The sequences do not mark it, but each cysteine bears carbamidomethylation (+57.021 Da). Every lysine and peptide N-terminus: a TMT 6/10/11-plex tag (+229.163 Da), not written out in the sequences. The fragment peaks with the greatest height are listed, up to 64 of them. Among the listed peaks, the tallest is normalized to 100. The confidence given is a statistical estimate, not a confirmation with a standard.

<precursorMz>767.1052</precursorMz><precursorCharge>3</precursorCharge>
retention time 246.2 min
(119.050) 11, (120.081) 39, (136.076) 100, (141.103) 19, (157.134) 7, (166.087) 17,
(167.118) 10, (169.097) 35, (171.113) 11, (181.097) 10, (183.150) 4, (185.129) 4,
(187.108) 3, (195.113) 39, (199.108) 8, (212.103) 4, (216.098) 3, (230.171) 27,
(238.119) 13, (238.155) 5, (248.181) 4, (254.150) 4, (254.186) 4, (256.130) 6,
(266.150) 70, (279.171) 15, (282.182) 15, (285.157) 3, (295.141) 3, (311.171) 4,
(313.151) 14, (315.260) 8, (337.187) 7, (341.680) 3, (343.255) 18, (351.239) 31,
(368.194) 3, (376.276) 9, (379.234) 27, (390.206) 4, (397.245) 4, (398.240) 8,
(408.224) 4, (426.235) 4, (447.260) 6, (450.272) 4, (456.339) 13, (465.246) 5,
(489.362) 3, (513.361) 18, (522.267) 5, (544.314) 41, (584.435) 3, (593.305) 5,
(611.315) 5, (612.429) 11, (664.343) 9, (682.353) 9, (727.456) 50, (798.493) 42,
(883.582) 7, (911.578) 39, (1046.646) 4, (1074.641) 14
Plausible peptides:
- ILGVDALYPTGGLGGAAPPAIF (confidence 0.50)
- LLGVDALYPTGGLGGAAPPAIF (confidence 0.50)
Measured neutral mass: 2298.294 Da
Labelled peaks (best match): [(136.08, "Y immonium"), (266.15, "int(APP)"), (727.46, "b5"), (798.49, "b6"), (544.31, "y5"), (195.11, "int(PP)"), (911.58, "b7"), (120.08, "F immonium"), (169.10, "int(AP)"), (230.17, "cleaved tag"), (379.23, "int(PPAI)"), (141.10, "int(AP-CO)"), (343.26, "b1"), (513.36, "b3"), (166.09, "y1"), (279.17, "y2"), (282.18, "int(PAI)"), (313.15, "int(PTGG)"), (1074.64, "b8"), (238.12, "int(PTG-H2O)"), (456.34, "b2"), (612.43, "b4"), (171.11, "int(LG)"), (167.12, "int(PP-CO)"), (181.10, "int(PT-H2O)"), (315.26, "a1"), (199.11, "int(PT)"), (883.58, "a7"), (157.13, "int(AL-CO)"), (337.19, "int(AAPP)"), (447.26, "y4"), (256.13, "int(PTG)"), (426.24, "int(PTGGL)"), (185.13, "int(AL)"), (1046.65, "a8"), (285.16, "int(GGLG)"), (584.44, "a4"), (216.10, "int(TGG)")]

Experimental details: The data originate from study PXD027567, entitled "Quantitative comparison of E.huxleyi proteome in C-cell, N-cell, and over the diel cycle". Sample organism: Emiliania huxleyi. The peptides come from proteins digested with trypsin. Acquired on Q Exactive HF with HCD.